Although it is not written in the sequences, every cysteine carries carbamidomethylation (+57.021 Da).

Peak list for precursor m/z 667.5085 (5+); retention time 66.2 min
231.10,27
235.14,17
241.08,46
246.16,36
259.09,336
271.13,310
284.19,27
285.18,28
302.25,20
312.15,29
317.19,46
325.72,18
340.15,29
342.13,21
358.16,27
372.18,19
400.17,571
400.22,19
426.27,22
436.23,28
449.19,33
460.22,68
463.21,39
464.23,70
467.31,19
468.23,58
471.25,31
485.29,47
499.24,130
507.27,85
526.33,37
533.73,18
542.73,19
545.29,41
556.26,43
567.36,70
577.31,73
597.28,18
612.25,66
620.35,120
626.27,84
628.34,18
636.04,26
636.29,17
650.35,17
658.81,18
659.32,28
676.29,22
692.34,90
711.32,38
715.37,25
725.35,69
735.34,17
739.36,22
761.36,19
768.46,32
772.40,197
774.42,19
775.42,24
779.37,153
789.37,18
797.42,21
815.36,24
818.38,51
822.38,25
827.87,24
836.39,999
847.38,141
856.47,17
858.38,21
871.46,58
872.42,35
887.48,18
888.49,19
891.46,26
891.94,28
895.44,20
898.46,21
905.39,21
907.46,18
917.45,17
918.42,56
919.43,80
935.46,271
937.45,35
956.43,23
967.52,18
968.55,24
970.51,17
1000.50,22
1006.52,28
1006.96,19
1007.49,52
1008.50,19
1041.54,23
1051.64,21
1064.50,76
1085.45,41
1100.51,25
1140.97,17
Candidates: unidentified

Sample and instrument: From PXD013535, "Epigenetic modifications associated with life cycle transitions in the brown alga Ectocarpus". Biological source: Ectocarpus siliculosus. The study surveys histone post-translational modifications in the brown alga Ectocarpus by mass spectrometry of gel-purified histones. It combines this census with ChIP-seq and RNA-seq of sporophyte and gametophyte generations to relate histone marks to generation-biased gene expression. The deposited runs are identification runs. Sample details: strain: Ec32; material: histones from isolated nuclei; extract: acid-extracted histones, SDS-PAGE gel band, protease digest. The protein sample was treated with trypsin for digestion. MS/MS on Q Exactive HF-X, fragmentation by HCD.